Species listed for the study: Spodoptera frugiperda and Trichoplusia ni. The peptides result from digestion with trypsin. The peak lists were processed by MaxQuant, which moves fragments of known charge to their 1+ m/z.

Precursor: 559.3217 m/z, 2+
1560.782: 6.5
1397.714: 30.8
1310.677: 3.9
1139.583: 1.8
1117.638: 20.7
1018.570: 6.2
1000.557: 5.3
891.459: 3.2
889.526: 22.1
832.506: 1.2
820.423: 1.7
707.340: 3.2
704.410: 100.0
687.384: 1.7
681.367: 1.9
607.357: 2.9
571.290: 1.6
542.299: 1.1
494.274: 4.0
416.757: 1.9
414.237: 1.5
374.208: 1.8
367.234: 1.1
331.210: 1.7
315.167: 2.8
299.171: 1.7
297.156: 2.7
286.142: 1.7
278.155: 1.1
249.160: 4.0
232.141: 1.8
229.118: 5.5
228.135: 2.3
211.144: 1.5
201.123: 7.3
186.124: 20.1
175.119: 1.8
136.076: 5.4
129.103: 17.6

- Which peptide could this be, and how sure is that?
  1. VEGKPLYVGR [confident]

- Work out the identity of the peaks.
  y1	175.119
y2	232.141
y3	331.210
y4	494.274
y5	607.357
y6	704.410
y7	832.506
y7 2+	416.757
y8	889.526
y9	1018.570
b2	229.118
b3	286.142
b4	414.237
y6-NH3	687.384
y9-H2O	1000.557
a2	201.123
prec	1117.638
internal GK	186.124
internal PL	211.144
internal EGK-H2O	297.156
internal EGK	315.167
internal PLY	374.208
immonium Y	136.076